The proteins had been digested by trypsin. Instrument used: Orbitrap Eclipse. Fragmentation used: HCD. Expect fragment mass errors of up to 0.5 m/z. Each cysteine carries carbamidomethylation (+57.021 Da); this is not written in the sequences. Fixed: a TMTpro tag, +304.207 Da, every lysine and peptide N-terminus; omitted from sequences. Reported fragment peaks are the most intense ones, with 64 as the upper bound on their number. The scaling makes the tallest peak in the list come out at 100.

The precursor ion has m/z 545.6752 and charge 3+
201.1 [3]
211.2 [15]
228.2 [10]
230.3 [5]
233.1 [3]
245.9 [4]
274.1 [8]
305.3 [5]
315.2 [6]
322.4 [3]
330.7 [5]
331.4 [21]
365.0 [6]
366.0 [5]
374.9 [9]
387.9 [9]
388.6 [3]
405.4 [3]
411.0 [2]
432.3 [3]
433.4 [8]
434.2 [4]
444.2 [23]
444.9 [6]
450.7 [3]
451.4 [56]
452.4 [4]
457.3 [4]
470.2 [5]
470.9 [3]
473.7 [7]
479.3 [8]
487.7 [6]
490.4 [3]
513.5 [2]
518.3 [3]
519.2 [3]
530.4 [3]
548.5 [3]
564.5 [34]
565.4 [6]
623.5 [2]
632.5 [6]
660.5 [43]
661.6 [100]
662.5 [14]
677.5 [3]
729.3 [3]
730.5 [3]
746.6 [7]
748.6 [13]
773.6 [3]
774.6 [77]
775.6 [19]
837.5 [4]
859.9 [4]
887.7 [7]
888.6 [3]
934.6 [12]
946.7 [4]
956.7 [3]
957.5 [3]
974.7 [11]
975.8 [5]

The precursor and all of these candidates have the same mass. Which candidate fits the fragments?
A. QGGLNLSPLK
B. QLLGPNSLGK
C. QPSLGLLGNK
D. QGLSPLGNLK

A, that is, QGGLNLSPLK. Compare the matched b and y ions: 12 for A, 2 for B, 5 for C and 6 for D.

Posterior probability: 0.99
Identified fragments:
y3	661.6
b5	774.6
y1	451.4
b4	660.5
y2	564.5
b6²⁺	444.2
b5 M+1	775.6
y3 M+1	662.5
y4	748.6
b7	974.7
y4²⁺	374.9
b5²⁺	387.9
b6	887.7
y2 M+1	565.4
y1 M+1	452.4
a1	405.4
b3-NH3	530.4
b6 M+1	888.6
b2	490.4